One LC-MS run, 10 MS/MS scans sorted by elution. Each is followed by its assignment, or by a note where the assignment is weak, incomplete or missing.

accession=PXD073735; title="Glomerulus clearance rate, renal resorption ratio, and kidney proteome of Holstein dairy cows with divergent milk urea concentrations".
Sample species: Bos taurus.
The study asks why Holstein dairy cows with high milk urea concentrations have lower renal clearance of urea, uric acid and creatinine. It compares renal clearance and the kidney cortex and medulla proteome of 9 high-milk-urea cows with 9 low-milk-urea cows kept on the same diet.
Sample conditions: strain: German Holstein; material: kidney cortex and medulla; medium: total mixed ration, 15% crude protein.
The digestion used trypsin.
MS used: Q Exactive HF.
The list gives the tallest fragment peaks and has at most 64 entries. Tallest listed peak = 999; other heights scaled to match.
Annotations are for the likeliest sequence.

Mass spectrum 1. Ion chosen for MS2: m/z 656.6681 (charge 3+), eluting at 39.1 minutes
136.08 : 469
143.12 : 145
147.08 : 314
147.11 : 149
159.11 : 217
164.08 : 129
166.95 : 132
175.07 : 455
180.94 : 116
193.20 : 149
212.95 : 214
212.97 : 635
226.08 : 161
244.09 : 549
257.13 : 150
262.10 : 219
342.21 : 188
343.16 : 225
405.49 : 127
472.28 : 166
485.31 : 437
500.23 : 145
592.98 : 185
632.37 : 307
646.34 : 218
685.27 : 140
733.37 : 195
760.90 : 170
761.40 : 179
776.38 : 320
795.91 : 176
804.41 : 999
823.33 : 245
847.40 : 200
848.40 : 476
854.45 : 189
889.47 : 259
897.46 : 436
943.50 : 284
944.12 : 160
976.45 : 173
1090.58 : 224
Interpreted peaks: 147.11 [y1 +K], 485.31 [y4 +PQI], 632.37 [y5 +F], 1090.58 [y9], 760.90 [y13++], 804.41 [y14++ +S], 897.46 [y16++ +SV], 175.07 [b2 +SS], 262.10 [b3 +S], 795.91 [y14-NH3++], 244.09 [b3-H2O], 343.16 [b4-H2O], 147.08 [a2], 761.40 [y13++ isotope]
Leading candidate: SSSVSTETVSKQDFPQIK
Certainty: 90%
Next best: -
Modifications: none | Molecular formula: C84H138N22O32 | Error: -1.2 ppm | Explained intensity: 44% | Cleavages seen: 8 of 17 | Neutral mass: 1966.982 Da

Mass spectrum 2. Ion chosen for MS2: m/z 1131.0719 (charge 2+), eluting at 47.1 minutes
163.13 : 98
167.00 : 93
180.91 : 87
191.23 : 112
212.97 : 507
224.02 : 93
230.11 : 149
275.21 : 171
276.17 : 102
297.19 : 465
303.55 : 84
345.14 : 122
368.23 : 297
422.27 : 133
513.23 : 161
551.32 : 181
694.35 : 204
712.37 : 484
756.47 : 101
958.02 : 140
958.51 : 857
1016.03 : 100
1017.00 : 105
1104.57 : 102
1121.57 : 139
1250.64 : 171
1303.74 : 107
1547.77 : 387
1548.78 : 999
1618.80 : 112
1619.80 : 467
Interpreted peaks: 275.21 [y2 +KK], 422.27 [y3 +F], 551.32 [y4 +E], 1547.77 [y13], 1618.80 [y14 +A], 230.11 [b2 +TQ], 345.14 [b3 +D], 513.23 [b5 +PA], 712.37 [b7 +KA], 694.35 [b7-H2O], 1121.57 [precursor-NH3++], 297.19 [int. PAK], 368.23 [int. PAKA], 1548.78 [y13 isotope], 1619.80 [y14 isotope]
Leading candidate: TQDPAKAPNSPDMLEIEFKK as its M+2 isotope
Certainty: 75%
Next best: TQDPAKAPN[Deamidated]SPDMLEIEFKK as its M+1 isotope, 15%
The extra dalton could be deamidation or an isotope peak.
Neutral mass: 2260.129 Da (M+2 peak)

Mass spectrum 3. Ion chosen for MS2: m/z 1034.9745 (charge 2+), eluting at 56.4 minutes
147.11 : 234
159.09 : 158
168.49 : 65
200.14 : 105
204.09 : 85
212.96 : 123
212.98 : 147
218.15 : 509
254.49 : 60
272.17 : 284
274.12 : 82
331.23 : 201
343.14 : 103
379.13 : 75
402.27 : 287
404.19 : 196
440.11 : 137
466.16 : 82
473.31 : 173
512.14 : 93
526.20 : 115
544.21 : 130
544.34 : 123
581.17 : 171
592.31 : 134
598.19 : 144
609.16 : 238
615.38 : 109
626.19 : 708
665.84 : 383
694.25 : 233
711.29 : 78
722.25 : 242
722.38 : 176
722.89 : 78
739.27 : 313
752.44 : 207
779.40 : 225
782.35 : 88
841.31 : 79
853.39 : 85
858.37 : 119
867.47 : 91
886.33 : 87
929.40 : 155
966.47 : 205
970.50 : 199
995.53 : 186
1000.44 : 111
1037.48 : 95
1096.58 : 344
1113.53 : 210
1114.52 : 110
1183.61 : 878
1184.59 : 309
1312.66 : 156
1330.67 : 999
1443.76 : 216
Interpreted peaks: 147.11 [y1 +K], 218.15 [y2 +A], 331.23 [y3 +I], 402.27 [y4 +A], 473.31 [y5 +A], 544.34 [y6 +A], 615.38 [y7 +A], 752.44 [y8 +H], 867.47 [y9 +D], 995.53 [y10 +Q], 1096.58 [y11 +T], 1183.61 [y12 +S], 592.31 [y12++], 1330.67 [y13 +F], 665.84 [y13++], 1443.76 [y14 +I], 722.38 [y14++], 779.40 [y15++ +N], 274.12 [b2 +WS], 512.14 [b4 +SC[Trioxidation]], 626.19 [b5 +N], 739.27 [b6 +I], 886.33 [b7 +F], 200.14 [y2-H2O], 1312.66 [y13-H2O], 343.14 [b3-H2O], 609.16 [b5-NH3], 722.25 [b6-NH3], 598.19 [a5], 379.13 [int. C[Trioxidation]NI], 440.11 [int. SSC[Trioxidation]N], 466.16 [int. SC[Trioxidation]NI], 526.20 [int. C[Trioxidation]NIF], 159.09 [immonium W]
Leading candidate: WSSC[Trioxidation]NIFSTQDHAAAAIAK
Certainty: 90%
Next best: -
Modifications: trioxidation on C4 | Molecular formula: C88H133N25O31S | Error: +1.2 ppm | Explained intensity: 71% | Cleavages seen: 16 of 18 | Neutral mass: 2067.934 Da

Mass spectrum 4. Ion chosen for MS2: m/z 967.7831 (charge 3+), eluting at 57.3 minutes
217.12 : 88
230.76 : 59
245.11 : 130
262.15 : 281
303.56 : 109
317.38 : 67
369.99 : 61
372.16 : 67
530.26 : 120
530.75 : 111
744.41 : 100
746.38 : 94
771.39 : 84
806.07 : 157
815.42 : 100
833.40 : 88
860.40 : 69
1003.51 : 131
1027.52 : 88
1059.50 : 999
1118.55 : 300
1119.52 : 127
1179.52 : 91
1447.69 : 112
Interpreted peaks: 262.15 [y2 +SR], 746.38 [y7], 833.40 [y8 +S], 1059.50 [y10 +PE], 530.26 [y10++], 372.16 [b3-H2O], 1179.52 [b10-NH3]
Leading candidate: EM[Oxidation]LATYETQLAQEDTVPESGQALDSR as its M+3 isotope
Certainty: 55%
Next best: -
Neutral mass: 2900.327 Da (M+3 peak)

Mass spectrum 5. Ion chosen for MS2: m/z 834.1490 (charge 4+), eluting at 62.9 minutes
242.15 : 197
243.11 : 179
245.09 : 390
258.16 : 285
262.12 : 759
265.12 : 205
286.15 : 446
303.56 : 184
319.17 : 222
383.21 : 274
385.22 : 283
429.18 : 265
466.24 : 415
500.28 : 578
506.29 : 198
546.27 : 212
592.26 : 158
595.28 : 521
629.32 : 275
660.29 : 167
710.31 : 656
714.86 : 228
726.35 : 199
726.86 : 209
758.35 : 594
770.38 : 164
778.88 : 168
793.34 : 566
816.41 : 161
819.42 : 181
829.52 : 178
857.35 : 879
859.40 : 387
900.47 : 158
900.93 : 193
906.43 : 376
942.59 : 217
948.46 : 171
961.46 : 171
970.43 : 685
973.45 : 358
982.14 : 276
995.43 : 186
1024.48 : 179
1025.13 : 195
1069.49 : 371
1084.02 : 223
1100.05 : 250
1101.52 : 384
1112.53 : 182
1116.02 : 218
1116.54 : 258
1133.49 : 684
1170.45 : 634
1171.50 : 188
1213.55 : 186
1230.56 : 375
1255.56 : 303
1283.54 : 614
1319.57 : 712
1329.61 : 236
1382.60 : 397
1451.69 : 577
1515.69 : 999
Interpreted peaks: 319.17 [y3 +GSR], 466.24 [y4 +F], 595.28 [y5 +E], 710.31 [y6 +D], 857.35 [y7 +M[Oxidation]], 429.18 [y7++], 970.43 [y8 +I], 1133.49 [y9 +Y], 1319.57 [y10 +W], 660.29 [y10++], 1515.69 [y12 +PV], 758.35 [y12++], 262.12 [b2 +FN], 1024.48 [b26+++], 793.34 [y7-CH4SO], 906.43 [y8-CH4SO], 1069.49 [y9-CH4SO], 1451.69 [y12-CH4SO], 726.35 [y12-CH4SO++], 245.09 [b2-NH3], 948.46 [b8-H2O], 900.93 [b16-NH3++], 383.21 [int. PVW], 546.27 [int. PVWY]
Leading candidate: FNQTYQLAHGTAEEKVPVWYIM[Oxidation]DEFGSR as its M+1 isotope
Certainty: 90%
Next best: -
Modifications: oxidation on M22 | Molecular formula: C151H218N38O46S | Explained intensity: 51% | Cleavages seen: 11 of 27 | Neutral mass: 3332.567 Da (M+1 peak)

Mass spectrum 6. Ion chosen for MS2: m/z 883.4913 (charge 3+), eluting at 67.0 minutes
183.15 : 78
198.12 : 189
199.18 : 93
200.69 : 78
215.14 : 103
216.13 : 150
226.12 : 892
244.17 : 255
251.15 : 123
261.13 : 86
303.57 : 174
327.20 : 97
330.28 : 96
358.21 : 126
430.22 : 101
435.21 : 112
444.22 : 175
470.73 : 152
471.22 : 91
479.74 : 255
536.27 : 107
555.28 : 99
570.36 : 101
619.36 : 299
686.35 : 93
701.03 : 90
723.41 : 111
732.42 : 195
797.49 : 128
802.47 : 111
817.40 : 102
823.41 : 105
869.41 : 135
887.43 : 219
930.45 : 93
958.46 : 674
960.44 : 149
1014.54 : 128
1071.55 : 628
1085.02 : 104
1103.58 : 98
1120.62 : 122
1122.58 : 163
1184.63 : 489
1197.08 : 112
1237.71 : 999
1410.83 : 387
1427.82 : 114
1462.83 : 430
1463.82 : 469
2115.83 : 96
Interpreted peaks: 244.17 [y2 +PK], 358.21 [y3 +N], 570.36 [y5 +VI], 797.49 [y7 +NL], 1237.71 [y11], 619.36 [y11++], 1462.83 [y13 +PQ], 251.15 [b2 +IH], 887.43 [b8], 444.22 [b8++], 958.46 [b9 +A], 479.74 [b9++], 1071.55 [b10 +I], 536.27 [b10++], 1184.63 [b11 +L], 723.41 [y13-NH3++], 869.41 [b8-H2O], 435.21 [b8-H2O++], 470.73 [b9-H2O++], 198.12 [int. PQ-CO], 226.12 [int. PQ]
Leading candidate: IHTSTM[Oxidation]TVAILPQPTEINLVINPK as its M+2 isotope
Certainty: 85%
Next best: -
Modifications: oxidation on M6 | Molecular formula: C118H200N30O36S | Explained intensity: 62% | Cleavages seen: 10 of 23 | Neutral mass: 2647.452 Da (M+2 peak)

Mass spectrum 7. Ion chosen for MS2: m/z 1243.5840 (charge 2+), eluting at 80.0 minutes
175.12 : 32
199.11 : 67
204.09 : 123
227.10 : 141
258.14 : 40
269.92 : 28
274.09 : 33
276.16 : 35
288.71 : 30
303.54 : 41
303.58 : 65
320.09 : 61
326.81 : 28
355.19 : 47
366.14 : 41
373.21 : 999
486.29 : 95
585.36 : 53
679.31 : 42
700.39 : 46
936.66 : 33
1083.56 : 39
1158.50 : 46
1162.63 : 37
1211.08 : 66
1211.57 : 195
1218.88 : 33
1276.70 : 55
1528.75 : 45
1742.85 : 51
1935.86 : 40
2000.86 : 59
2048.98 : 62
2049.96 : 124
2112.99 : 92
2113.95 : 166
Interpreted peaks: 276.16 [y2 +EK], 373.21 [y3 +P], 486.29 [y4 +I], 585.36 [y5 +V], 700.39 [y6 +D], 1742.85 [y15], 320.09 [b3 +GM[Oxidation]D], 258.14 [y2-H2O], 355.19 [y3-H2O], 679.31 [b6-CH4SO], 1211.08 [precursor-CH4SO++], 199.11 [int. PE-CO], 227.10 [int. PE], 1211.57 [precursor-CH4SO++ isotope]
Leading candidate: GM[Oxidation]DYLFSQHDLSFLDDVIPEK as its M+1 isotope
Certainty: 90%
Next best: -
Modifications: oxidation on M2 | Molecular formula: C112H165N25O37S | Explained intensity: 61% | Cleavages seen: 7 of 20 | Neutral mass: 2485.153 Da (M+1 peak)

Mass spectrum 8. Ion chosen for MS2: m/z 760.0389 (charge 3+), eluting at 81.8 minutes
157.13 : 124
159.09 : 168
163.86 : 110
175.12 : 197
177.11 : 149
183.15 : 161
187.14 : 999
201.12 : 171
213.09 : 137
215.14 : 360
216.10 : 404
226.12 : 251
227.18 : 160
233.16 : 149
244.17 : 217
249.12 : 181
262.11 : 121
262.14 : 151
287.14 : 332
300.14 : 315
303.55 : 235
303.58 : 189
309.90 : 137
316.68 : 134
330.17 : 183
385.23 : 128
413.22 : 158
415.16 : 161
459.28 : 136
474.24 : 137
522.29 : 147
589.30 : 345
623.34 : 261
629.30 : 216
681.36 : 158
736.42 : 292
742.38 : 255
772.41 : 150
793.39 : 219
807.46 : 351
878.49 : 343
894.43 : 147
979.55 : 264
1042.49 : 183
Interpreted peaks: 262.14 [y2 +DK], 522.29 [y4 +FL], 623.34 [y5 +T], 736.42 [y6 +I], 807.46 [y7 +A], 878.49 [y8 +A], 979.55 [y9 +T], 216.10 [b2 +SQ], 287.14 [b3 +A]
Leading candidate: SQALDAFESSDFTAAITFLDK as its M+1 isotope
Certainty: 90%
Next best: -
Modifications: none | Molecular formula: C102H153N23O36 | Explained intensity: 26% | Cleavages seen: 9 of 20 | Neutral mass: 2277.095 Da (M+1 peak)

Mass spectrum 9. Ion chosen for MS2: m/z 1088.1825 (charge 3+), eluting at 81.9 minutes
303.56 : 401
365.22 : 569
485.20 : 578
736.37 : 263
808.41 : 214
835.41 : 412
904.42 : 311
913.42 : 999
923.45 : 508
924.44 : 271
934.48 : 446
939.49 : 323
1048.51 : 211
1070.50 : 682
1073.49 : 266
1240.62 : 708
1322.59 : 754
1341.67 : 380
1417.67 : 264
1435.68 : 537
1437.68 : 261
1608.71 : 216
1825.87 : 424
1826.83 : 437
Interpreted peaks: 365.22 [y3 +FAK], 923.45 [y8], 1070.50 [y9 +F], 1240.62 [y11 +GL], 1341.67 [y12 +T], 1825.87 [y17], 913.42 [y17++], 934.48 [b8], 1322.59 [b12], 1435.68 [b13 +I], 904.42 [y17-H2O++], 1417.67 [b13-H2O]
Leading candidate: VPGFVC[Propionamide]FLSADDIPGSNETGLFNDETVFAK as its M+2 isotope
Certainty: 70%
Next best: VPGFVC[Propionamide]FLSADDIPGSN[Deamidated]ETGLFNDETVFAK as its M+1 isotope, 20%
The extra dalton could be deamidation or an isotope peak.
Neutral mass: 3261.526 Da (M+2 peak)

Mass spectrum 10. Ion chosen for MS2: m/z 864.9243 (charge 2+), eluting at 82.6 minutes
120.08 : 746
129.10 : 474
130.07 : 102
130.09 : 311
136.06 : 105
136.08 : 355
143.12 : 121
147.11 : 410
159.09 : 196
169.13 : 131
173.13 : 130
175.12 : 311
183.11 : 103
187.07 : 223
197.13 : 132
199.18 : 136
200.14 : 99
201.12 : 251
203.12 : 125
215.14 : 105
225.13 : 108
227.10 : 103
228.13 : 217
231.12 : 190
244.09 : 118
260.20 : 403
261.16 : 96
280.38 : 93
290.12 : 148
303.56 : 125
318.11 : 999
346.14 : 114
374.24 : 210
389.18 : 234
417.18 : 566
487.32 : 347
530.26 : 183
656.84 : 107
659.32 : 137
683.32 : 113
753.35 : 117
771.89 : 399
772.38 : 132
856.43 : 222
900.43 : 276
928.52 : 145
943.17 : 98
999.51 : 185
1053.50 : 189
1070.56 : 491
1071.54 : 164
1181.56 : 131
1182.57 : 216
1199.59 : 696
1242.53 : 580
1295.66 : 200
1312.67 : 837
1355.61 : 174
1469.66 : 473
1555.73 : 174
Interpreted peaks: 147.11 [y1 +K], 260.20 [y2 +L], 374.24 [y3 +N], 487.32 [y4 +L], 999.51 [y8], 1070.56 [y9 +A], 1199.59 [y10 +E], 1312.67 [y11 +I], 656.84 [y11++], 771.89 [y13++ +MV], 187.07 [b2 +AD], 318.11 [b3 +M], 417.18 [b4 +V], 530.26 [b5 +I], 1242.53 [b11], 1355.61 [b12 +L], 1469.66 [b13 +N], 129.10 [y1-H2O], 130.09 [y1-NH3], 1182.57 [y10-NH3], 1295.66 [y11-NH3], 290.12 [a3], 389.18 [a4], 200.14 [int. LN-CO], 203.12 [int. MV-CO], 228.13 [int. LN], 231.12 [int. MV], 346.14 [int. DMV], 120.08 [immonium F]
Leading candidate: ADMVIEAVFEDLNLK and a sodium ion in place of a proton (+21.982 Da), position not fixed by the fragments
Certainty: 90%
Next best: -
Neutral mass: 1727.834 Da